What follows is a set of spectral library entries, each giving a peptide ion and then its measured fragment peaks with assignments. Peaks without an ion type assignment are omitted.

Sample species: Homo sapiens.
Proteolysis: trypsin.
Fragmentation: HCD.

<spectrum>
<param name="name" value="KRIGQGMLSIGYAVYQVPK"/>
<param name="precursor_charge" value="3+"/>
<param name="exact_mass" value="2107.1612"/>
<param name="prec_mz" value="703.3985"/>
<masses>129.1028 136.0760 173.1289 201.1239 221.0926 226.1559 244.1668 292.1309 343.2352 377.7066 386.2177 391.1998 442.7603 471.2943 477.2729 484.2643 486.2787 490.2680 542.8218 571.3319 583.3690 634.3622 652.8705 688.3834 733.4279 737.9182 771.4357 804.4606 953.5468 967.5300 971.5507 1024.5520 1137.6382 1141.6582 1224.6605</masses>
<heights>8 29 20 15 6 6 66 22 17 6 5 28 23 7 23 6 19 6 22 19 5 37 9 16 34 9 21 45 32 25 19 100 7 8 8</heights>
<annotation>"y1-H2O" "imm Y" "int. LS-CO" "int. LS" "int. GY" "y2-H2O" "y2" "int. YQ" "y3" "b7-NH3++" "b7++" "int. VYQ" "b8++" "y4" "b9-H2O++" "y8++" "b9++" "int. VYQV" "b10++" "b11++" "b5" "y5" "b12++" "b13++" "y6" "b14++" "b7" "y7" "b9-H2O" "y8" "b9" "y9" "y10" "b11" "y11"</annotation>
</spectrum>
Confidence: firm

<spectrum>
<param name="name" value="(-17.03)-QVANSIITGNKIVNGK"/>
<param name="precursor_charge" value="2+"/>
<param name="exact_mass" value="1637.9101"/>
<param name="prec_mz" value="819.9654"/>
<masses>129.1030 183.1140 186.0881 202.0833 204.1355 255.1100 273.1207 282.1459 301.1522 318.1788 368.1950 396.1913 400.2220 401.2167 417.2485 465.2118 483.2219 530.3315 578.2947 596.3062 613.3709 658.4276 772.4721 811.4605 829.4913 912.5317 913.5178 930.5409 1026.6071 1043.6249 1222.6820 1243.7490</masses>
<heights>15 6 28 12 20 13 15 12 15 29 13 50 6 7 24 100 66 17 36 8 15 6 6 9 29 5 19 62 14 66 6 6</heights>
<annotation>"y1-H2O" "a2" "int. AN" "int. NS" "y2" "int. ANS-H2O" "int. ANS" "b3" "y3-NH3" "y3" "a4" "b4" "y4-NH3" "int. TGNK" "y4" "b5-H2O" "b5" "y5" "b6-H2O" "b6" "y12-H2O++" "y6" "y7" "precursor-NH3++" "y8" "y9-H2O" "y9-NH3" "y9" "y10-NH3" "y10" "b12" "y12"</annotation>
</spectrum>
Confidence: firm

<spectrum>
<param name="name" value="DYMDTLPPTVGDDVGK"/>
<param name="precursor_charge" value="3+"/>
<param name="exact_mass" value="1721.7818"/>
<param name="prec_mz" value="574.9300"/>
<masses>129.1022 136.0757 183.1122 195.1125 201.1237 204.1339 217.0816 247.0742 251.1028 279.0979 296.1606 303.2028 330.1112 348.1223 410.1384 444.2270 483.7492 492.7529 590.2776 608.2057 626.2137 689.3413 739.2977 772.3861 790.3922 869.4330 887.4510 966.4854 984.5045</masses>
<heights>15 34 4 4 26 16 9 12 100 37 8 18 21 16 4 12 54 69 30 4 4 16 4 21 25 9 36 28 25</heights>
<annotation>"y1-H2O" "imm Y" "int. TV-H2O" "int. PP" "int. TV" "y2" "int. DT" "int. MD" "a2" "b2" "int. PPT" "y3" "int. MDT-H2O" "int. MDT" "b3" "y9++" "y10-H2O++" "y10++" "y6" "b5-H2O" "b5" "y7" "b6" "y8-H2O" "y8" "y9-H2O" "y9" "y10-H2O" "y10"</annotation>
</spectrum>
Confidence: good